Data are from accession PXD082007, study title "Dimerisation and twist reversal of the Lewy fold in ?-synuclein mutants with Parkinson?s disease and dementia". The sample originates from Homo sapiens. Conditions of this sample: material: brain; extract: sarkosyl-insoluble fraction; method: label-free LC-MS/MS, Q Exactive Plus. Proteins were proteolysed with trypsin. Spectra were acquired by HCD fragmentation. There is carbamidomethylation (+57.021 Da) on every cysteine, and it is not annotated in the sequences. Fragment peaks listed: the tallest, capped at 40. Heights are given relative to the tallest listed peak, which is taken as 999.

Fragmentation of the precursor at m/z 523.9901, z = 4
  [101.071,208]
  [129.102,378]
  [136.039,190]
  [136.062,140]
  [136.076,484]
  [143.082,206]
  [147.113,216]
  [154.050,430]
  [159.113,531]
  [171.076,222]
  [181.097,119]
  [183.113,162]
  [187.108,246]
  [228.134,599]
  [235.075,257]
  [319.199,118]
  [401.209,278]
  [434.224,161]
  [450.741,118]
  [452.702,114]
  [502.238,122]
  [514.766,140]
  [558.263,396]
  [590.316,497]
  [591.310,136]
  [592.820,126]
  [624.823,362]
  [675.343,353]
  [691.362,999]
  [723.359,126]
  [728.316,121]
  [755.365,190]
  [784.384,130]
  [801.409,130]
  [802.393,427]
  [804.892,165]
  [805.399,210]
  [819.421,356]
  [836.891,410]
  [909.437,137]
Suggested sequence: SM[Oxidation]SVYCTPNKPSRTSM[Oxidation]SK - 0.90
Chemical formula: C84H141N25O31S3
Mass error: -3.6 ppm
Explained intensity: 38%
Backbone bonds with an ion: 7 of 17
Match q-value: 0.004
Protein: Sarcoplasmic/endoplasmic reticulum calcium ATPase 2 (ATP2A2, P16615)
Location: 493-510
Neutral mass: 2091.931 Da
Fragment annotation:
129.10 → y1-H2O
136.08 → Y immonium
147.11 → y1
171.08 → b2-CH4SO
235.08 → b2
558.26 → y14^3
592.82 → y11-CH4SO^2
624.82 → y11^2
675.34 → y12^2
723.36 → y13-CH4SO^2
755.37 → y13^2
804.89 → y14-CH4SO^2
805.40 → y14-CH4SO^2 M+1
836.89 → y14^2
909.44 → y8